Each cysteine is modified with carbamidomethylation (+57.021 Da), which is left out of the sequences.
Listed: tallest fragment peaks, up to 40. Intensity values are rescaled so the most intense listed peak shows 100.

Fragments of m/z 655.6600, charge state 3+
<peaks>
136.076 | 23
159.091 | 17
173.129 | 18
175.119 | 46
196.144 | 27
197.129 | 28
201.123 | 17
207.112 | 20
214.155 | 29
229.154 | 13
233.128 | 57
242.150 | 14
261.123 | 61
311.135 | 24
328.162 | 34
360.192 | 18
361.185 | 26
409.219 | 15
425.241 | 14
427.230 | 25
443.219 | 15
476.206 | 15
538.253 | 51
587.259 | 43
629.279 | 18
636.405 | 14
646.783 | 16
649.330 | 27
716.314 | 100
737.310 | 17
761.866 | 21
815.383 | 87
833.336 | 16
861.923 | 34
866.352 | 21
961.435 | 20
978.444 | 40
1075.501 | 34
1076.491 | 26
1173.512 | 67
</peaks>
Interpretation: QLSILVHPDKNQDDADR at M+1
Estimated confidence: fair
Lower-ranked matches: Q(+0.98)LSILVHPDKNQDDADR (speculative)
The 1 Da shift has two readings: isotope or deamidation.
Protein: DnaJ homolog subfamily C member 8 (DNAJC8, O75937)
Position in protein: 79-95
Fragment assignments (best match):
| m/z | ion |
|---|---|
| 175.119 | y1+ |
| 361.185 | y3+ |
| 476.206 | y4+ |
| 833.336 | y7+ |
| 961.435 | y8+ |
| 1173.512 | y10+ |
| 587.259 | y10++ |
| 761.866 | y13++ |
| 861.923 | y15++ |
| 242.150 | b2+ |
| 646.783 | y11-H2O++ |
| 425.241 | b4-NH3+ |
| 636.405 | b6-H2O+ |
| 214.155 | a2+ |
| 649.330 | parent-H2O+++ |

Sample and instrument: Taxonomy: Homo sapiens. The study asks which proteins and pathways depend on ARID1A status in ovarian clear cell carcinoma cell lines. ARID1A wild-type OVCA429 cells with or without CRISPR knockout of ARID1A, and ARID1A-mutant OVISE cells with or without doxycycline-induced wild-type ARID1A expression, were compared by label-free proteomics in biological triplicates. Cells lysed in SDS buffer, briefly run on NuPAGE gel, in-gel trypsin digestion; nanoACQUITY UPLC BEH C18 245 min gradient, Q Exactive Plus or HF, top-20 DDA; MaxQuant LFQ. Sample details: strain: OVISE; material: cultured cells; genotype: ARID1A mutant with tet-inducible wild-type ARID1A; treatment: doxycycline (ARID1A induction); dose: 1 µg/ml; time: 96 h; medium: RPMI 1640 with 10% fetal calf serum. Proteins were digested with trypsin. Frag. method: HCD.